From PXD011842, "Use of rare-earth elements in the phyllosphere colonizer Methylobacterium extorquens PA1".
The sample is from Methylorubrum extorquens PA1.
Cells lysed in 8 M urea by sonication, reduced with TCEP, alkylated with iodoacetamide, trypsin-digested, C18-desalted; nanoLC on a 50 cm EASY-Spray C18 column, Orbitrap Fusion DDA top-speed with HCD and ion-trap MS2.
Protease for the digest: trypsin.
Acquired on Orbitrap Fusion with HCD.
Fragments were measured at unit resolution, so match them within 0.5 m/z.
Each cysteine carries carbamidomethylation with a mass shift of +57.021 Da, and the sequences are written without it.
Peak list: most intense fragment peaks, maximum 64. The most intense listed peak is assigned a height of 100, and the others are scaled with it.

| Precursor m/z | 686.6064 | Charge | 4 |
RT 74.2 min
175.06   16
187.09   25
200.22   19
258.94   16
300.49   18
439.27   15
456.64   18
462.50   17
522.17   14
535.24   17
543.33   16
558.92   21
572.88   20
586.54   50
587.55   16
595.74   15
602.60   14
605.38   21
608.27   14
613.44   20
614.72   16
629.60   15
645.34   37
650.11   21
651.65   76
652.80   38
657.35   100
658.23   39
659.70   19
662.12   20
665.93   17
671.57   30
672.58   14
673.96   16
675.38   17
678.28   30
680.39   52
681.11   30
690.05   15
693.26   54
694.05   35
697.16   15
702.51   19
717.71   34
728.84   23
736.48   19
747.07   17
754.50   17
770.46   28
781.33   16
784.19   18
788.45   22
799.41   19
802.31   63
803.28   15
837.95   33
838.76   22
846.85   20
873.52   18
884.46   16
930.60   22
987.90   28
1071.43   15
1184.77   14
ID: MQLTGLHHVTAITAQAADNLAFYTR (confident)
Elemental formula: C121H191N35O36S
Error: +1.9 ppm
Matched intensity: 34%
Bond coverage: 11 of 24
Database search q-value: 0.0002
Order not fixed by the main ion series: M1-H7, H8-I12, A14-Q15, A17-D18, Y23-T24
Peaks accounted for: 175.06 [y1]; 439.27 [y3]; 535.24 [b15³⁺]; 558.92 [b16³⁺]; 586.54 [y4]; 587.55 [y4 13C]; 651.65 [b12²⁺]; 657.35 [y5]; 658.23 [y5 13C]; 702.51 [b13²⁺]; 770.46 [y6]; 781.33 [b7]; 802.31 [b15²⁺]; 884.46 [y7]; 930.60 [b18²⁺]; 987.90 [b19²⁺]